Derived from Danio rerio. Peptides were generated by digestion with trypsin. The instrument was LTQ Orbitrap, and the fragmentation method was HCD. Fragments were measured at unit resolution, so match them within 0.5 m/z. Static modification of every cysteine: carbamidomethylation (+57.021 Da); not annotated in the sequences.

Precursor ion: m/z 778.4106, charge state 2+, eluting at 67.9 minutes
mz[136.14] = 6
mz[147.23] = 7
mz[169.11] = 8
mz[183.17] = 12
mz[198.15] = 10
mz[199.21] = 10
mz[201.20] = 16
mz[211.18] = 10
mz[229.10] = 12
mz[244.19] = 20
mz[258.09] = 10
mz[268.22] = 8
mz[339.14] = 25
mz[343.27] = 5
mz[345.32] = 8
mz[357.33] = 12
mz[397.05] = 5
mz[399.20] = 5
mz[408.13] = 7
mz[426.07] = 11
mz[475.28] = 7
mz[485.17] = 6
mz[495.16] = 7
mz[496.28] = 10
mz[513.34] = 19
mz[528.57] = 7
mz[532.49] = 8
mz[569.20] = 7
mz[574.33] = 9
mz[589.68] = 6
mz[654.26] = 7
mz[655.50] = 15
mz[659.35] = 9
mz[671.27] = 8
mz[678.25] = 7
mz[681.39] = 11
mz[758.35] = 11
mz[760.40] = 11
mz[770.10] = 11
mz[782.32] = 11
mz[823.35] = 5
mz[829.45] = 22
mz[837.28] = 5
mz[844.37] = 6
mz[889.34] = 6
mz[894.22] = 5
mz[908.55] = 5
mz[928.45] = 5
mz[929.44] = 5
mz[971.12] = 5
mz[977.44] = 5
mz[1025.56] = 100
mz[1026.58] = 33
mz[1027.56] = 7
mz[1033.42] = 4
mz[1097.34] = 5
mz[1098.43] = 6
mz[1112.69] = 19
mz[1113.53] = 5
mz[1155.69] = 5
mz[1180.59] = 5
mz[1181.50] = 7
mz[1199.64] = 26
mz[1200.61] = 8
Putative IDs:
1) EVQSSPVAVQWTPK	99%
Molecular formula: C70H110N18O22; Monoisotopic mass: 1554.8042 Da; Bonds covered: 11 of 13; From protein: Prostaglandin F2 receptor negative regulator (ptgfrna, A0ACD6B654); Location: 403-416; Protein's organism: Danio rerio; Observed mass: 1554.807 Da
Explained peaks:
mz[136.14] = 6 (n/a)
mz[147.23] = 7 (y1+)
mz[169.11] = 8 (n/a)
mz[183.17] = 12 (n/a)
mz[198.15] = 10 (n/a)
mz[199.21] = 10 (n/a)
mz[201.20] = 16 (a2+)
mz[211.18] = 10 (b2-H2O+)
mz[229.10] = 12 (b2+)
mz[244.19] = 20 (y2+)
mz[258.09] = 10 (n/a)
mz[268.22] = 8 (n/a)
mz[339.14] = 25 (b3-H2O+)
mz[343.27] = 5 (n/a)
mz[345.32] = 8 (y3+)
mz[357.33] = 12 (b3+)
mz[397.05] = 5 (n/a)
mz[399.20] = 5 (n/a)
mz[408.13] = 7 (n/a)
mz[426.07] = 11 (b4-H2O+)
mz[475.28] = 7 (n/a)
mz[485.17] = 6 (n/a)
mz[495.16] = 7 (n/a)
mz[496.28] = 10 (n/a)
mz[513.34] = 19 (n/a)
mz[528.57] = 7 (n/a)
mz[532.49] = 8 (n/a)
mz[569.20] = 7 (n/a)
mz[574.33] = 9 (n/a)
mz[589.68] = 6 (n/a)
mz[654.26] = 7 (n/a)
mz[655.50] = 15 (y12-H2O++)
mz[659.35] = 9 (y5+)
mz[671.27] = 8 (n/a)
mz[678.25] = 7 (n/a)
mz[681.39] = 11 (n/a)
mz[758.35] = 11 (y6+)
mz[760.40] = 11 (n/a)
mz[770.10] = 11 (n/a)
mz[782.32] = 11 (n/a)
mz[823.35] = 5 (n/a)
mz[829.45] = 22 (y7+)
mz[837.28] = 5 (n/a)
mz[844.37] = 6 (n/a)
mz[889.34] = 6 (n/a)
mz[894.22] = 5 (n/a)
mz[908.55] = 5 (n/a)
mz[928.45] = 5 (y8+)
mz[929.44] = 5 (n/a)
mz[971.12] = 5 (n/a)
mz[977.44] = 5 (n/a)
mz[1025.56] = 100 (y9+)
mz[1026.58] = 33 (y9+ M+1)
mz[1027.56] = 7 (n/a)
mz[1033.42] = 4 (n/a)
mz[1097.34] = 5 (n/a)
mz[1098.43] = 6 (n/a)
mz[1112.69] = 19 (y10+)
mz[1113.53] = 5 (y10+ M+1)
mz[1155.69] = 5 (n/a)
mz[1180.59] = 5 (n/a)
mz[1181.50] = 7 (n/a)
mz[1199.64] = 26 (y11+)
mz[1200.61] = 8 (y11+ M+1)